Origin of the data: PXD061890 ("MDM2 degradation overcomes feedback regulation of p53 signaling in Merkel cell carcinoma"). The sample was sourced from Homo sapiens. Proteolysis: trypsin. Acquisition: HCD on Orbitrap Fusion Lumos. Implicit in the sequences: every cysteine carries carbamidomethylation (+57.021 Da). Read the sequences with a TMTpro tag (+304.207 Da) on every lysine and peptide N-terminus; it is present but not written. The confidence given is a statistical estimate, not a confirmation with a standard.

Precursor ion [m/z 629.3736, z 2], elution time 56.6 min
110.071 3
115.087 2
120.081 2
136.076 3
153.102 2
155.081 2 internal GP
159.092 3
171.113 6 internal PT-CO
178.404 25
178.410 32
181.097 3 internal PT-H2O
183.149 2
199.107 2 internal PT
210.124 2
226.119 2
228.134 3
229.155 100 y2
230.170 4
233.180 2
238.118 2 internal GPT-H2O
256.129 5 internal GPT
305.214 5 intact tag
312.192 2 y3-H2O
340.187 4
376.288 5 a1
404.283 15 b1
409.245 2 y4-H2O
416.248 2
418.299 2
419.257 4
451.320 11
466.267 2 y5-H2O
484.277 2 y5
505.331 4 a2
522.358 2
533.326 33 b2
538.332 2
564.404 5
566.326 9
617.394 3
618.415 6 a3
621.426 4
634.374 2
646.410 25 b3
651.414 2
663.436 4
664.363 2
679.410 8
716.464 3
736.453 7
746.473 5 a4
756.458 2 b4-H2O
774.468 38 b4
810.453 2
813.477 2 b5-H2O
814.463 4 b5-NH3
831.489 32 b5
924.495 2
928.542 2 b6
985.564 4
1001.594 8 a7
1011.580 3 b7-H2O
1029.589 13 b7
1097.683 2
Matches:
1. VELQGPTPL	0.99
Elemental formula: C51[13C]7H97N11[15N]2O17 | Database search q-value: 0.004 | Protein: PAS domain-containing serine/threonine-protein kinase (PASK, Q96RG2) | Protein positions: 915-923 | Taxon: Homo sapiens | Cleavage: one end was not made by the enzyme | Order not fixed by the main ion series: P8-L9